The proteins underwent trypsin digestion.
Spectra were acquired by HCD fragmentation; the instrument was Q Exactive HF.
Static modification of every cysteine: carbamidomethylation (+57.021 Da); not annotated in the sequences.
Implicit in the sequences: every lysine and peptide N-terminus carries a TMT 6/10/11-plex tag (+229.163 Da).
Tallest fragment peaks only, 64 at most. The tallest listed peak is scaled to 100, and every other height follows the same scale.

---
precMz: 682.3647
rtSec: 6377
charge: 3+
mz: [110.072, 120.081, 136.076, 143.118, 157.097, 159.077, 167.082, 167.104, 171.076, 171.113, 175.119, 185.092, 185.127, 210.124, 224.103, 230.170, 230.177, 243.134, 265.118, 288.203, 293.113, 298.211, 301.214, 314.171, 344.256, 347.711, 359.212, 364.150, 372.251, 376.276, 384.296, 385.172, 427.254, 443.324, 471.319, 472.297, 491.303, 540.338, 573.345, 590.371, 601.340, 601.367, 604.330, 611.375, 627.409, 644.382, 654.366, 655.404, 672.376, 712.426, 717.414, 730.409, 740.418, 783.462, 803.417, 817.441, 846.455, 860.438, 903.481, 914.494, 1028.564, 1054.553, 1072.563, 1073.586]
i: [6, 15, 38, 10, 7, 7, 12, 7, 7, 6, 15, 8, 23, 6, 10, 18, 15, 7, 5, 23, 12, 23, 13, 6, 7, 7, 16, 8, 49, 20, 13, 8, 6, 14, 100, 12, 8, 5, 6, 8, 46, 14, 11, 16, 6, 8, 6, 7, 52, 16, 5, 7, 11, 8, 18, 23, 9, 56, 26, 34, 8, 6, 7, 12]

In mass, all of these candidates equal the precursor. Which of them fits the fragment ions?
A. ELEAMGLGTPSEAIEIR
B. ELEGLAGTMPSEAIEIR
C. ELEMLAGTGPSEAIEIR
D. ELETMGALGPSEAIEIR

Option A, ELEAMGLGTPSEAIEIR. Matched b and y ions stand at 13 for A, 9 for B, 10 for C and 9 for D.

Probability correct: 0.99
Fragment annotation: 860.438 = b6, 672.376 = b4, 601.340 = b3, 914.494 = y8, 288.203 = y2, 817.441 = y7, 803.417 = b5, 230.170 = cleaved tag, 359.212 = b1, 175.119 = y1, 601.367 = y5, 472.297 = b2, 385.172 = internal-PSEA, 644.382 = a4, 730.409 = y6, 1072.563 = y10, 1054.553 = y10-H2O, 573.345 = a3, 314.171 = internal-LEA, 427.254 = internal-AIEI, 654.366 = b4-H2O